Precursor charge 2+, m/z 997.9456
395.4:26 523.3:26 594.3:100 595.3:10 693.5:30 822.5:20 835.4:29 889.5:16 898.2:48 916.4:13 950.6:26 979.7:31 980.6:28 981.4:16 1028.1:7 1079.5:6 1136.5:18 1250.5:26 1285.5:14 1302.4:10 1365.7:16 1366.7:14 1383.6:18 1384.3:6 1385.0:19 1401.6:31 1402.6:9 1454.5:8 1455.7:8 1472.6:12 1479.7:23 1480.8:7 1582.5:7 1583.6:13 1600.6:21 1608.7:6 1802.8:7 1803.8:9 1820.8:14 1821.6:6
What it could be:
1. VTWENDNGEQEVAQGYR (0.99)
Mods: none
Formula: C84H123N25O32
Calculated monoisotopic mass: 1993.8766 Da
Matched intensity: 80%
Cleavages seen: 14 of 16
Taxon: Saccharomyces cerevisiae
Measured neutral mass: 1993.877 Da
Marked peaks: 395.4 [y3], 523.3 [y4], 594.3 [y5], 595.3 [y5 13C], 693.5 [y6], 822.5 [y7], 898.2 [y15²⁺], 916.4 [b8], 950.6 [y8], 1079.5 [y9], 1136.5 [y10], 1250.5 [y11], 1285.5 [b11-NH3], 1302.4 [b11], 1365.7 [y12], 1366.7 [y12 13C], 1383.6 [b12-H2O], 1401.6 [b12], 1402.6 [b12 13C], 1454.5 [b13-H2O], 1455.7 [b13-NH3], 1472.6 [b13], 1479.7 [y13], 1480.8 [y13 13C], 1582.5 [b14-H2O], 1583.6 [b14-NH3], 1600.6 [b14], 1608.7 [y14], 1802.8 [b16-H2O], 1803.8 [b16-NH3], 1820.8 [b16], 1821.6 [b16 13C]

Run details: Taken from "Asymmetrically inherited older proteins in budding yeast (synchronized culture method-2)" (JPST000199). The specimen is from Saccharomyces cerevisiae. The proteins had been digested by trypsin. The mass spectrometer used for acquisition was LTQ Orbitrap. Low-resolution MS/MS; allow 0.5 m/z on fragment masses.